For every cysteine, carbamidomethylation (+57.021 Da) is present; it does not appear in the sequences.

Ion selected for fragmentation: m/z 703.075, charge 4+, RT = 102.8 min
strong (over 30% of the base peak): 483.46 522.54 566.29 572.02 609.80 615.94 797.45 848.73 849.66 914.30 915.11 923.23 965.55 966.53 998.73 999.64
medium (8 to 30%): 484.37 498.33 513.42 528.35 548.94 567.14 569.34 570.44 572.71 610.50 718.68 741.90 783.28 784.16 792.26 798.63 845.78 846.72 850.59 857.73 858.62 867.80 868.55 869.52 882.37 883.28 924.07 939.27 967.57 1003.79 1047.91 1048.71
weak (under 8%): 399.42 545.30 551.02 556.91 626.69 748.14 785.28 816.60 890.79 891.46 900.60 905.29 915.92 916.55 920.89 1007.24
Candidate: QM[Oxidation]DQWVELNRHEMMPAVEASTYK - more likely than not; else QMDQWVELNRHEM[Oxidation]MPAVEASTYK - less likely; else QMDQWVELNRHEMM[Oxidation]PAVEASTYK - less likely
The site of the modification is ambiguous.
Organism: Bdellovibrio bacteriovorus
Precursor neutral mass: 2808.271 Da
Labelled peaks for the leading candidate: 399.42 (y7 2+), 483.46 (y9 2+), 498.33 (y4), 548.94 (y10 2+), 569.34 (y5), 570.44 (y5 M+1), 615.94 (b14 3+), 626.69 (y16 3+), 792.26 (b12 2+), 797.45 (y7), 816.60 (y14-H2O 2+), 845.78 (y21 3+), 857.73 (b13 2+), 868.55 (y8), 869.52 (y8 M+1), 882.37 (y15 2+), 923.23 (b14 2+), 939.27 (y16 2+), 965.55 (y9), 966.53 (y9 M+1), 1003.79 (y17 2+), 1007.24 (b16 2+)

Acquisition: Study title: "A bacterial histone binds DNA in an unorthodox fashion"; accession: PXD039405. The enzyme used for digestion was trypsin. Fragmentation by CID. Low-resolution MS/MS; allow 0.5 m/z on fragment masses.